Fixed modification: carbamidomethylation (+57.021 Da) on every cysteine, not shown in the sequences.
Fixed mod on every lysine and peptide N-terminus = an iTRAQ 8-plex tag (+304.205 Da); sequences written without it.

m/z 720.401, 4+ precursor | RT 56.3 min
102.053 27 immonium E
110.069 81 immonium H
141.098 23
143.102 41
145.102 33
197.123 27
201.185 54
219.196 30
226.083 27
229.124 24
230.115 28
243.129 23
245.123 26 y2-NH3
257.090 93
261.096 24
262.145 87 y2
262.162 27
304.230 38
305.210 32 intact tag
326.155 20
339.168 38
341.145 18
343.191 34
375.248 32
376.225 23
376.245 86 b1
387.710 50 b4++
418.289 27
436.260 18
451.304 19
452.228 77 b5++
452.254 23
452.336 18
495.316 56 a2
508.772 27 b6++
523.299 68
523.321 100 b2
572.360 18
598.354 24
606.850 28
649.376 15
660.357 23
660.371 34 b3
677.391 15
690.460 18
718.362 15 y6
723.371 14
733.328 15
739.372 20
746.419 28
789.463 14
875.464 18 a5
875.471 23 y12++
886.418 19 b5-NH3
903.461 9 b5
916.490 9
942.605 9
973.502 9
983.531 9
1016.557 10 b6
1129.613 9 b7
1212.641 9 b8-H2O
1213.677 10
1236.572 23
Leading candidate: AFHNELLTQLEQKVELDSR
Probability: 0.90
Lower-ranked matches: none
Elemental formula: C113[13C]14H208N34[15N]2O39
Calculated monoisotopic mass: 2877.5810 Da
Intensity explained: 41%
Cleavages seen: 9 of 18
Protein match: BAR/IMD domain-containing adapter protein 2 (Baiap2, Q6GMN2)
Location: 96-114
Measured neutral mass: 2877.575 Da

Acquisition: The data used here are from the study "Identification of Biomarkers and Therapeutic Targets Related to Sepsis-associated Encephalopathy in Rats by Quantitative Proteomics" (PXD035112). Derived from Rattus norvegicus. Sample details: strain: Sprague-Dawley; material: whole brain tissue; time: 24 h after surgery; mixed groups: cecal ligation and puncture sepsis and sham surgery. Protein cleavage by trypsin. The experiment used TripleTOF 5600 as its mass spectrometer.